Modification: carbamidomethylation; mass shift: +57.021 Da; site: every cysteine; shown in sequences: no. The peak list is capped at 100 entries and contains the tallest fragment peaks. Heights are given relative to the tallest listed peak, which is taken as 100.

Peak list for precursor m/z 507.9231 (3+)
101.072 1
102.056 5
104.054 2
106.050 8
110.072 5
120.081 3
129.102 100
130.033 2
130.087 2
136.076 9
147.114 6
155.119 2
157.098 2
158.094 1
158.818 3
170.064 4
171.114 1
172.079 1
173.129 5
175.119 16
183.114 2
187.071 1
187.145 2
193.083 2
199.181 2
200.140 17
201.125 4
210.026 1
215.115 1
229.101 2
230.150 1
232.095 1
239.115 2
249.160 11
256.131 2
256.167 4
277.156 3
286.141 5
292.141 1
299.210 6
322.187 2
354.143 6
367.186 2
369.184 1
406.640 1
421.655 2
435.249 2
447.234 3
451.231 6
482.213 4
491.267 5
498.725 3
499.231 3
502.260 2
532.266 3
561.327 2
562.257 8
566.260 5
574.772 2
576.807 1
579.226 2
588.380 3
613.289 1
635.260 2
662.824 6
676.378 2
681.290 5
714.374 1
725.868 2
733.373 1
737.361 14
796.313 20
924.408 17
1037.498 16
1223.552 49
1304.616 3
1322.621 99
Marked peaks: 175.119 y1 +R, 451.231 y3 +FE, 566.260 y4 +D, 681.290 y5 +D, 796.313 y6 +D, 924.408 y7 +K, 1037.498 y8 +L, 1223.552 y10 +GE, 1322.621 y11 +V, 725.868 y12++ +K, 200.140 b2 +AK, 299.210 b3 +V, 158.094 y1-NH3, 574.772 y9-H2O++, 1304.616 y11-H2O, 183.114 b2-NH3, 129.102 internal VG-CO, 157.098 internal VG, 187.071 internal GE, 286.141 internal VGE, 102.056 imm. E, 120.081 imm. F
Proposed peptides: {"AKVGELKDDDFER": 0.99}
PTMs: none
Monoisotopic mass: 1520.7471 Da
Intensity explained: 69%
Cleavages seen: 10 of 12
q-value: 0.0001
Protein: Dual specificity mitogen-activated protein kinase kinase 2 (MAP2K2, P36507)
Location: 62-74

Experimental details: The sample derives from Homo sapiens. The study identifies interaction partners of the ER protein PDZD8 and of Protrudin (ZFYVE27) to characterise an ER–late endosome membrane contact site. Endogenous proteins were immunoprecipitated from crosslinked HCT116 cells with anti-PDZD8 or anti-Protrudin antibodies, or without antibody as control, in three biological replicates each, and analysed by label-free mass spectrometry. Sample conditions: strain: HCT116; material: cells; treatment: DSP crosslinking; extract: immunoprecipitation, on-bead tryptic digest. Proteins were proteolysed with trypsin. Measured on Q Exactive Plus. Note that fragments of known charge are reported as if singly charged.